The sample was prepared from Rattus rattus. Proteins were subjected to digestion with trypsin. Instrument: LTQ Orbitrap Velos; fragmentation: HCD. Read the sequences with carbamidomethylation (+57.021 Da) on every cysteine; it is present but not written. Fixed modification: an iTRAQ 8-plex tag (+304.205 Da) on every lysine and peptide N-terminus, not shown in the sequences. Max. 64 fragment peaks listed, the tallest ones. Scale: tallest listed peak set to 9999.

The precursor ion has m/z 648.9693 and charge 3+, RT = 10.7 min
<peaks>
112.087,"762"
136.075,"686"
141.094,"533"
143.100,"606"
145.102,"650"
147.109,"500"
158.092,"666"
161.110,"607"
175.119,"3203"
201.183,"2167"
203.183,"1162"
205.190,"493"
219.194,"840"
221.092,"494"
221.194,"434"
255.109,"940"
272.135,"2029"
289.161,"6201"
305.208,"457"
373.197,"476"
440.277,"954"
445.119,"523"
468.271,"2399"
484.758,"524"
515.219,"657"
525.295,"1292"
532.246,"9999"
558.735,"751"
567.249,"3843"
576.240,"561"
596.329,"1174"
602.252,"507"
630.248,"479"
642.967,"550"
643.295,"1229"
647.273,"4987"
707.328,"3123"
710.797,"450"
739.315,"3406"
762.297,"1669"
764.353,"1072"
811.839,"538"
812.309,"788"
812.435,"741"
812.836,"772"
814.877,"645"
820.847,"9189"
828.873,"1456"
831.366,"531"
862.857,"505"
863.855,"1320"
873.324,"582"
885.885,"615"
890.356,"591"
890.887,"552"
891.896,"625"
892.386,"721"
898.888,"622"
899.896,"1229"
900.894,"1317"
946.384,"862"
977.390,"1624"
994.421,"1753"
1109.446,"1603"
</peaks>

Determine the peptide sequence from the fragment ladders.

For precursor m/z 648.9693 and charge 3+: neutral mass 1943.886 Da.

Starting from water plus a proton (19.018), the y series reads from the C-terminus:
y1 175.119: +156.101 = R
y2 289.161: +114.042 = N
y? 532.246: +243.085 = a gap, perhaps D + Q, or E + N, or G + W
y? 647.273: +115.027 = D
y? 762.297: +115.024 = D
y? 890.356: +128.059 = Q
y? 977.390: +87.034 = S
MH+ exceeds the last y ion by 967.50, corresponding to a gap (residues unknown)

Reading from the N-terminal end, the b series starts at a proton (1.007):
b1 468.271: +467.264 = Y with the terminal +304.21
b2 525.295: +57.024 = G
b3 596.329: +71.034 = A

Across the two ladders, b 596.329 to the complement of y 977.390: 372.18 = a gap (residues unknown)

Reading, N- to C-terminus: YGA(372.18 Da)SQDD(243.085 Da)NR (unresolved stretches are given as masses).

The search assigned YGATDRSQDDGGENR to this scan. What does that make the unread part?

372.18 = TDR (calculated 372.176)
243.085 = GGE (calculated 243.086)
Whole peptide: calculated 1943.888 Da, measured 1943.886.

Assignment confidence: 0.99
Annotated peaks:
- 112.087: immonium R-NH3
- 136.075: immonium Y
- 158.092: y1-NH3+
- 175.119: y1+
- 272.135: y2-NH3+
- 289.161: y2+
- 305.208: whole tag
- 440.277: a1+
- 468.271: b1+
- 484.758: b6++
- 515.219: y5-NH3+
- 525.295: b2+
- 532.246: y5+
- 558.735: y10-NH3++
- 567.249: y10++
- 596.329: b3+
- 630.248: y6-NH3+
- 642.967: precursor-H2O+++
- 643.295: precursor-NH3+++
- 647.273: y6+
- 707.328: b10++
- 710.797: y13++
- 739.315: y14++
- 762.297: y7+
- 764.353: b12++
- 828.873: b13++
- 873.324: y8-NH3+
- 885.885: b14++
- 890.356: y8+
- 977.390: y9+